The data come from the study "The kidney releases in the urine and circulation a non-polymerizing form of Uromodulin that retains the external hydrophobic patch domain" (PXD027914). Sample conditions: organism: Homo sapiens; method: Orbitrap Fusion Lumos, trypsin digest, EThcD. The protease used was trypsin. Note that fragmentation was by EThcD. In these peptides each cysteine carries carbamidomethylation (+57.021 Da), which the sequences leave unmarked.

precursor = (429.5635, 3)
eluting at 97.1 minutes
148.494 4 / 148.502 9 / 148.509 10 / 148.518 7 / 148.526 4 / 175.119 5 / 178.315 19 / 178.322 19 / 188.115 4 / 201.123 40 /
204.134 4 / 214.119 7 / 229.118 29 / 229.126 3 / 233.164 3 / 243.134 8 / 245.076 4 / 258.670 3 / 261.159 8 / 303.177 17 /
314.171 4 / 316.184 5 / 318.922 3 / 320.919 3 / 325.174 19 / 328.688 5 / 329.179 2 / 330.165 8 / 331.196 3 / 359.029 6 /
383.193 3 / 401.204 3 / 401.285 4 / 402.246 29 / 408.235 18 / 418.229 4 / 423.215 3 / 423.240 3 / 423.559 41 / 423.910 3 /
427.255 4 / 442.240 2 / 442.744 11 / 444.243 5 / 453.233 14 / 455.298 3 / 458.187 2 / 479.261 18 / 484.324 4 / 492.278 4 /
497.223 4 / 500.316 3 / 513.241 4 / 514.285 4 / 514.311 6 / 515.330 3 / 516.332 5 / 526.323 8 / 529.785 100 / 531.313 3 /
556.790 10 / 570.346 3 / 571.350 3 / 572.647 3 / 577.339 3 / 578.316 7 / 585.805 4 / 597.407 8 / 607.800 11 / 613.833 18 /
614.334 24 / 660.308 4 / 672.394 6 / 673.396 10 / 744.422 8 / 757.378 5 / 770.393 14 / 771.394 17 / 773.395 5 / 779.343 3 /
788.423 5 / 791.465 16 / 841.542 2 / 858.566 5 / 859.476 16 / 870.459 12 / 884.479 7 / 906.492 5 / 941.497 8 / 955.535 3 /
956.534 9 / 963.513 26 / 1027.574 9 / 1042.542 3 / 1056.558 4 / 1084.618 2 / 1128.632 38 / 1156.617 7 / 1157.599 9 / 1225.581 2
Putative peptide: DLTALIFDGHGK (prob. 99%)
Molecular formula: C58H91N15O18 | Precursor error: +1.6 ppm | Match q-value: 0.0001 | Order not shown by the fragments: none
Peak labels: z2 = 188.115 | a2 = 201.123 | y2 = 204.134 | b2 = 229.118 | IF-CO internal = 233.164 | IF internal = 261.159 | z3 = 325.174 | b3 = 330.165 | b4-H2O = 383.193 | b4 = 401.204 | c4 = 418.229 | prec-H2O^3+ = 423.559 | y9^2+ = 479.261 | z5 = 497.223 | y5 = 513.241 | b5 = 514.285 | y10^2+ = 529.785 | c5 = 531.313 | z11^2+ = 578.316 | y6 = 660.308 | z7 = 757.378 | y7 = 773.395 | c7 = 791.465 | z8 = 870.459 | c8 = 906.492 | z9 = 941.497 | c9 = 963.513 | z10 = 1042.542 | c11 = 1157.599
Apparently also in the isolation window: LEALVEDLVQR (3+), giving y1 = 175.119 | b2 = 243.134 | y2 = 303.177 | b3 = 314.171 | y3 = 402.246 | b4 = 427.255 | y4 = 515.330 | b5 = 526.323 | b7 = 770.393